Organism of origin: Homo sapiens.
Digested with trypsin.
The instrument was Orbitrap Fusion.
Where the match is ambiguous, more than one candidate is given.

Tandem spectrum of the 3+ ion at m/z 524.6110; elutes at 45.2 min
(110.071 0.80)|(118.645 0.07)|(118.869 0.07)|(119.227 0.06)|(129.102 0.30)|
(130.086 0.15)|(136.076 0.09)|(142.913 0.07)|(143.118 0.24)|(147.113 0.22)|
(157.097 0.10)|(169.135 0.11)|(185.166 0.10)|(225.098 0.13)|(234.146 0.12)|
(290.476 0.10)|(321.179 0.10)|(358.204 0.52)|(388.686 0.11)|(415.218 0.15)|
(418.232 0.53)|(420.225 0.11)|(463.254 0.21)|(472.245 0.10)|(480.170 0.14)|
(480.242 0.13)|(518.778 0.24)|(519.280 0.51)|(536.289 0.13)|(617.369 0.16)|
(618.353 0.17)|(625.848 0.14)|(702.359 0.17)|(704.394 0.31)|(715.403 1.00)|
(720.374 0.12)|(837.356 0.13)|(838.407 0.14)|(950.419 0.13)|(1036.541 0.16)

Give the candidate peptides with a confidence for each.
- PSHTLPSHPVTPSSK (99%)

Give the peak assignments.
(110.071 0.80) imm(H)|(118.645 0.07) ?|(118.869 0.07) ?|(119.227 0.06) ?|(129.102 0.30) y1-H2O|
(130.086 0.15) y1-NH3|(136.076 0.09) ?|(142.913 0.07) ?|(143.118 0.24) ?|(147.113 0.22) y1|
(157.097 0.10) a2|(169.135 0.11) ?|(185.166 0.10) ?|(225.098 0.13) int(SH)|(234.146 0.12) y2|
(290.476 0.10) ?|(321.179 0.10) y3|(358.204 0.52) y7++|(388.686 0.11) ?|(415.218 0.15) ?|
(418.232 0.53) y4|(420.225 0.11) ?|(463.254 0.21) y13+++|(472.245 0.10) ?|(480.170 0.14) ?|
(480.242 0.13) ?|(518.778 0.24) y10++|(519.280 0.51) y5|(536.289 0.13) b5|(617.369 0.16) ?|
(618.353 0.17) y6|(625.848 0.14) y12++|(702.359 0.17) b7-H2O|(704.394 0.31) ?|(715.403 1.00) y7|
(720.374 0.12) b7|(837.356 0.13) ?|(838.407 0.14) ?|(950.419 0.13) ?|(1036.541 0.16) y10